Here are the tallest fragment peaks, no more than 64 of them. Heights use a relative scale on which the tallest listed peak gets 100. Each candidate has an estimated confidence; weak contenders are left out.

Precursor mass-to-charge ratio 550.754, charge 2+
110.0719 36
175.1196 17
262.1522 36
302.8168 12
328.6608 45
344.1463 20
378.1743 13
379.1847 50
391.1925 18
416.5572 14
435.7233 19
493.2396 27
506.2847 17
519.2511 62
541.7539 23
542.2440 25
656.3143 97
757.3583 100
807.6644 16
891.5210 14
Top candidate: DDITHQESR
Confidence in the match: confident
Share of listed intensity explained: 87%; Bond coverage: 8 of 8; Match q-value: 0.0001; Protein match: Mycofactocin maturase MftC (SAMN02745219_03069, A0A1M6L758); Measured neutral mass: 1099.493 Da
Peak labels:
757.3583  y6
656.3143  y5
519.2511  y4
379.1847  y6^2
328.6608  y5^2
262.1522  y2
110.0719  imm(H)
493.2396  y8^2
542.2440  prec-NH3^2
541.7539  prec-H2O^2
344.1463  b3
435.7233  y7^2
391.1925  y3
175.1196  y1

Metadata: The sample was sourced from Desulfofundulus sp. TPOSR. Conditions of this sample: strain: TPOSR (DSM 110707); genome: GCF_011393055.1; material: cells; treatment: lactate (20 mM) as electron donor; time: mid-exponential phase. The sample was digested using trypsin. Fragmentation was carried out by HCD, with Orbitrap Exploris 480 as the instrument.